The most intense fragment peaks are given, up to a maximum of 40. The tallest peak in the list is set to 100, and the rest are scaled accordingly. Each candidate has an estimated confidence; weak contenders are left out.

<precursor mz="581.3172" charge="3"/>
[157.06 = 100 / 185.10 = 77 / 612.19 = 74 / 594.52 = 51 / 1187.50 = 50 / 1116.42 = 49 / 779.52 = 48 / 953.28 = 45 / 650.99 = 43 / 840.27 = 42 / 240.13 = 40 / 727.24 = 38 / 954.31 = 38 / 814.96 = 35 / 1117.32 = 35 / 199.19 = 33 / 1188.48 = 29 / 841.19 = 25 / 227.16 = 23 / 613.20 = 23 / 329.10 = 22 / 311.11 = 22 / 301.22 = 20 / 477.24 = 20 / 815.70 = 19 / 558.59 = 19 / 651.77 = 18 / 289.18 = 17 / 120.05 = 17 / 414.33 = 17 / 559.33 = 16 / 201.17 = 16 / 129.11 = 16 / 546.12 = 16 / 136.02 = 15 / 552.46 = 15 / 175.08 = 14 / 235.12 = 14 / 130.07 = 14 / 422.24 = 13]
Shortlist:
  LAGSLIAYLIDHWNR (prob. 99%)
Mods: none
Monoisotopic mass: 1740.9311 Da
Precursor error: -0.8 ppm
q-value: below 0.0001
Taxon: Drosophila melanogaster
Neutral mass: 1740.930 Da
Residues whose order the peaks leave open: G3-S4, H12-W13
Ions assigned: y1 175.08, y2 289.18, y4 612.19, y5 727.24, y6 840.27, y7 953.28, y7²⁺ 477.24, y8 1116.42, y8²⁺ 558.59, y9 1187.50, y9²⁺ 594.52, y10²⁺ 650.99, y13²⁺ 779.52, y14²⁺ 814.96, b2 185.10, b4 329.10, b4-H2O 311.11, a2 or y1-H2O 157.06, imm. Y 136.02, y4 13C 613.20, y6 13C 841.19, y8 13C 1117.32, y9 13C 1188.48

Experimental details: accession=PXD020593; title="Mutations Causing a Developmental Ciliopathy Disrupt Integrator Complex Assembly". The study covers Drosophila melanogaster and Homo sapiens. The study identifies INTS13 germline variants in families with an oral-facial-digital ciliopathy and tests how they affect Integrator complex assembly. These runs are affinity pull-downs from nuclear extracts of S2 cells expressing tagged wild-type INTS13, the two patient-derived INTS13 variants, or INTS15, compared with control pull-downs, to identify co-purifying Integrator subunits. Conditions of this sample: strain: S2. Proteolytic enzyme: trypsin. MS used: Orbitrap Fusion. The fragment scans are low resolution (about ±0.5 m/z).